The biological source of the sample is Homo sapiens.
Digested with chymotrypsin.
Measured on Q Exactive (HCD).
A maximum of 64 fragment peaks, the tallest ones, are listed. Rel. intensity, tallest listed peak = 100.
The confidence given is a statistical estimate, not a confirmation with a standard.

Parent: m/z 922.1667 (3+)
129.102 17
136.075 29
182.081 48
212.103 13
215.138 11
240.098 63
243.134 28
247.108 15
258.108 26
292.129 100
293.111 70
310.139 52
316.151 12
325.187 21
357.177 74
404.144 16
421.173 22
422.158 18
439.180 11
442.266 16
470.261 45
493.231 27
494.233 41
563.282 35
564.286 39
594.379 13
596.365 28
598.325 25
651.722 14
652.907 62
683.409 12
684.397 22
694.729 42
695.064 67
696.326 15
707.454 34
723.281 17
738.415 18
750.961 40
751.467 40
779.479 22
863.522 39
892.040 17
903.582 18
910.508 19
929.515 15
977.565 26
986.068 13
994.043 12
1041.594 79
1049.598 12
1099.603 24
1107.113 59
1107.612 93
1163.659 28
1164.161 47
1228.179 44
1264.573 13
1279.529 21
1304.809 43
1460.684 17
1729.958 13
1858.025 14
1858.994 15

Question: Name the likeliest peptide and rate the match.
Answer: {"IDQLKPGGRLILPVGPAGGNQMLEQY": 0.99}

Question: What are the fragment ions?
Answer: 182.081 is y1, 310.139 is y2, 439.180 is y3, 1264.573 is y12, 1460.684 is y14, 357.177 is b3, 470.261 is b4, 596.365 is b11^2, 1304.809 is b12, 652.907 is b12^2, 750.961 is b14^2, 779.479 is b15^2, 863.522 is b17^2, 892.040 is b18^2, 977.565 is b20^2, 1041.594 is b21^2, 1107.113 is b22^2, 1163.659 is b23^2, 1228.179 is b24^2, 292.129 is y2-H2O, 293.111 is y2-NH3, 421.173 is y3-H2O, 422.158 is y3-NH3, 442.266 is a4, 212.103 is internal PGG, 215.138 is internal LE-CO, 240.098 is internal EQ-H2O, 243.134 is internal LE, 258.108 is internal EQ, 325.187 is internal VGPA, 136.075 is immonium Y, 751.467 is b14^2 M+1, 1107.612 is b22^2 M+1, 1164.161 is b23^2 M+1